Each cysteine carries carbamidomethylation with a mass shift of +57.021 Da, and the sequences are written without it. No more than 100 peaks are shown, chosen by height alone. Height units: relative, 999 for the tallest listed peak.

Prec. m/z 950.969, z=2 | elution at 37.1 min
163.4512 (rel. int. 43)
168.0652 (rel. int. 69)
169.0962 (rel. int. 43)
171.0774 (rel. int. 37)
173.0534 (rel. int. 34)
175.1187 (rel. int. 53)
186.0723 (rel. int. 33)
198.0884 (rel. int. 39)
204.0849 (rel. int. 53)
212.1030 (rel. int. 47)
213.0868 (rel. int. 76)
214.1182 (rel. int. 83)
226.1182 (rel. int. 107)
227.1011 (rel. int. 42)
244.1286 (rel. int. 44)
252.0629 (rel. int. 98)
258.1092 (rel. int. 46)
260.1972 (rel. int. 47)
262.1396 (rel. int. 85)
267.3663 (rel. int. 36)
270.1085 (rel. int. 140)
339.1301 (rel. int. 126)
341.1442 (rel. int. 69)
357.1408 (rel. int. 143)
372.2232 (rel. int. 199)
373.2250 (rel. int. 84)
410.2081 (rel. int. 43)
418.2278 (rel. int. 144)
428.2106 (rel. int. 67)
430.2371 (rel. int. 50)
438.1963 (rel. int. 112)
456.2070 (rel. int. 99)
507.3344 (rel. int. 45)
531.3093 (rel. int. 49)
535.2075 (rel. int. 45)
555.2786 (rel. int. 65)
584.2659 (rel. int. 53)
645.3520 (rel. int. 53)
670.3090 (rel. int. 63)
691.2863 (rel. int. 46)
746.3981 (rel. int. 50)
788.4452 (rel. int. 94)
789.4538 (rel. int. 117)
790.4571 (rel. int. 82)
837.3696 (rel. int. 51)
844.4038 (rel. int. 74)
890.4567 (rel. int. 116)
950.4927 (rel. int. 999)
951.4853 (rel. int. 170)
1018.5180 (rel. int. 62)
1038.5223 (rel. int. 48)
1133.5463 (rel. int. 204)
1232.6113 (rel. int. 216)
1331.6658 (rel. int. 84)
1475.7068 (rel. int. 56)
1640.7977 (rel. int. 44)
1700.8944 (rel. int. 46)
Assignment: VNPDGSVVDQGSTNLGVN(deam)K
Conf.: secure
Mods: deamidation on N18
Molecular formula: C78H129N23O32
Intensity explained: 33%
Bond coverage: 12 of 18
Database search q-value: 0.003
Ion assignments:
ion	m/z
b2	214.1182
y2-H2O	244.1286
y2	262.1396
PDG internal	270.1085
PDGS internal	357.1408
y4	418.2278
PDGSV internal	456.2070
y5	531.3093
PDGSVV internal	555.2786
y6	645.3520
y7	746.3981
y17++	844.4038
y9	890.4567
y10	1018.5180
y11	1133.5463
y12	1232.6113
y13	1331.6658
y15	1475.7068

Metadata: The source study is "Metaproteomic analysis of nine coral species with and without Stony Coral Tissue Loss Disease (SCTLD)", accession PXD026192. Recorded for this sample: organism: Meandrina meandrites; material: coral nubbin (tissue with skeleton). Protein digestion was performed with trypsin. Spectra from Orbitrap Fusion Lumos.